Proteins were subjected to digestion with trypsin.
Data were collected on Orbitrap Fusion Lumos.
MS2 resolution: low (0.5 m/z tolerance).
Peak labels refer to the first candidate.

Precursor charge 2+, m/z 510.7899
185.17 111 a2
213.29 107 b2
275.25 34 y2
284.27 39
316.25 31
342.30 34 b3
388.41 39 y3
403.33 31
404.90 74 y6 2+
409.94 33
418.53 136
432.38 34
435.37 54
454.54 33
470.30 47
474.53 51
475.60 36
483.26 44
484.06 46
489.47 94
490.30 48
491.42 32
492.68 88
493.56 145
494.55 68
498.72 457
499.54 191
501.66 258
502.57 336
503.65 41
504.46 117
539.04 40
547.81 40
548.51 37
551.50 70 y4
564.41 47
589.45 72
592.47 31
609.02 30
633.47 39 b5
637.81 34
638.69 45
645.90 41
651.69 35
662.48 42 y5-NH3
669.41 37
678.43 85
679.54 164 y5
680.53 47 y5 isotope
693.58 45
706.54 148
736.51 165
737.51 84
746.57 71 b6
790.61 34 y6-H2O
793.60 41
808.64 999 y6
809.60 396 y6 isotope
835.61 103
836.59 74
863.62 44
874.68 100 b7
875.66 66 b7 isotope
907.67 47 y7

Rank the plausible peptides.
LVEQYLQK (prob. 99%)

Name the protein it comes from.
S-(hydroxymethyl)glutathione dehydrogenase (SELMODRAFT_118490, D8RRY0), residues 336 to 343.

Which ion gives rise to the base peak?
The identity of the m/z 808.64 peak is y6: the last 6 residues (EQYLQK), charge 1+.

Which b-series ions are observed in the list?
b2, b3, b5, b6 and b7.

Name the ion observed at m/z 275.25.
It is y2 at m/z 275.25: the last 2 residues (QK), charge 1+.